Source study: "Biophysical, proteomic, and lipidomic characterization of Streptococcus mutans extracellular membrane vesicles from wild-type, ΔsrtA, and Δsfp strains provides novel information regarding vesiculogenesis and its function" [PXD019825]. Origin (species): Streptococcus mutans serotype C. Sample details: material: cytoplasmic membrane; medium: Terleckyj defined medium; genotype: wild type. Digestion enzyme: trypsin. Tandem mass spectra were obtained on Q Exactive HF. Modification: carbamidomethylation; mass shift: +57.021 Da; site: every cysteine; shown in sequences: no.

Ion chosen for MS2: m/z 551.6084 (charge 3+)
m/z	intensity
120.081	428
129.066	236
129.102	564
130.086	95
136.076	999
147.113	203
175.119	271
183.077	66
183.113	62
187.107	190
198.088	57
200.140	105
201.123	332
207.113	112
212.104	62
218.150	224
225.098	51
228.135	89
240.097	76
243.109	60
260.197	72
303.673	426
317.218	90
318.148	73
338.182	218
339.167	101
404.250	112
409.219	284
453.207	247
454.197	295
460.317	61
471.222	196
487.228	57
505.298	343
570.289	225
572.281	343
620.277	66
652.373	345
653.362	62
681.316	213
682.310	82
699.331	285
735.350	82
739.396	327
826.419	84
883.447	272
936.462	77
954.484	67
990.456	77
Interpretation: QNLDVEAGSSFTSVAK
Probability correct: 0.99
Molecular formula: C70H113N19O27
Theoretical neutral mass: 1651.8053 Da
Precursor error: -1.2 ppm
Explained intensity: 63%
Bonds covered: 12 of 15
From protein: Transketolase (tkt, A0AAX1K0X2)
Protein positions: 518-533
Taxon: Streptococcus mutans
Measured neutral mass: 1651.803 Da
Order not shown by the fragments: Q1-N2, L3-D4, G8-S9
Matched peaks:
129.10: y1-H2O
120.08: immonium F
652.37: y6
505.30: y5
201.12: y2-NH3
739.40: y7
454.20: b4-NH3
699.33: b6
883.45: y9
453.21: b4-H2O
129.07: int AG
570.29: b5
218.15: y2
338.18: b3-H2O
681.32: b6-H2O
147.11: y1
471.22: b4
187.11: int SV
404.25: y4
200.14: y2-H2O
339.17: b3-NH3
130.09: y1-NH3
317.22: y3
228.14: int NL
682.31: b6-NH3
954.48: y10
243.11: b2
225.10: b2-H2O